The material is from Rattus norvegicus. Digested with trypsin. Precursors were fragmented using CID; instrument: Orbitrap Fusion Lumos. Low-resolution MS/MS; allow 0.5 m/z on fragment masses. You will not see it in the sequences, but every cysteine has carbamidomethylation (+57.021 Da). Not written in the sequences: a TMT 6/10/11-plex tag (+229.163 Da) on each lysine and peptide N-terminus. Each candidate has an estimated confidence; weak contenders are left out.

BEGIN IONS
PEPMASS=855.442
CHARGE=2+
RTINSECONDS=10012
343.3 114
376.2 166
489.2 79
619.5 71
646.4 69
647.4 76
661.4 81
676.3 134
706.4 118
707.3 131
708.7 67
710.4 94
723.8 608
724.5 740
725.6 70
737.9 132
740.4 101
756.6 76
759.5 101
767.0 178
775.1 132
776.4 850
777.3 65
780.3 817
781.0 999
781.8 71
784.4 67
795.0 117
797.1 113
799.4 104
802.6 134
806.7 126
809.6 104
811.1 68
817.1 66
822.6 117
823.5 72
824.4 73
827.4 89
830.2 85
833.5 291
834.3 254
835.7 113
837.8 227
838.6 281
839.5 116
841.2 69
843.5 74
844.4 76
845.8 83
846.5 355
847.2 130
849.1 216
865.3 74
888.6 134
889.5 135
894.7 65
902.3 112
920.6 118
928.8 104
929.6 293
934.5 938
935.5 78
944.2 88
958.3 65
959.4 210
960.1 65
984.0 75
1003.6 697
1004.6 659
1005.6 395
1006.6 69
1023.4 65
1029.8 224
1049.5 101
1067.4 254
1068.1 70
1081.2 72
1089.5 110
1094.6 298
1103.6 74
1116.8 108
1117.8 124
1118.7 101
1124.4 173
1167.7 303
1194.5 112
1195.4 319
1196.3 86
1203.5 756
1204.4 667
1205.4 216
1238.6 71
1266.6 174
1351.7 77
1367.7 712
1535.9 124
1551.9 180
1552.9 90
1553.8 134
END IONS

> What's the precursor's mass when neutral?
Result 1708.869 Da; calc: (m/z − 1.00728) × 2.

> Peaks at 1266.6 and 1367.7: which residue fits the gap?
The two peaks differ by 101.1; this matches threonine (T), residue mass 101.0.

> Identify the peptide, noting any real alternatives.
1) ITGCDSGFGNLLAR, probability 99%

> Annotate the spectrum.
b1 343.3
b4 661.4
b5 776.4
b5 iso1 777.3
precursor-H2O++ 846.5
b7-H2O 902.3
b7 920.6
y9 934.5
y9 iso1 935.5
y10 or b8-H2O 1049.5
b8 1067.4
b9 1124.4
b10 1238.6
y12 1266.6
b11 1351.7
y13 1367.7
b13 1535.9

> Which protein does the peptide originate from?
17-beta-hydroxysteroid dehydrogenase type 6 (Hsd17b6, O54753), residues 34 to 47; it is shared, with other genes numbering 8.

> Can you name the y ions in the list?
y9, y12 and y13.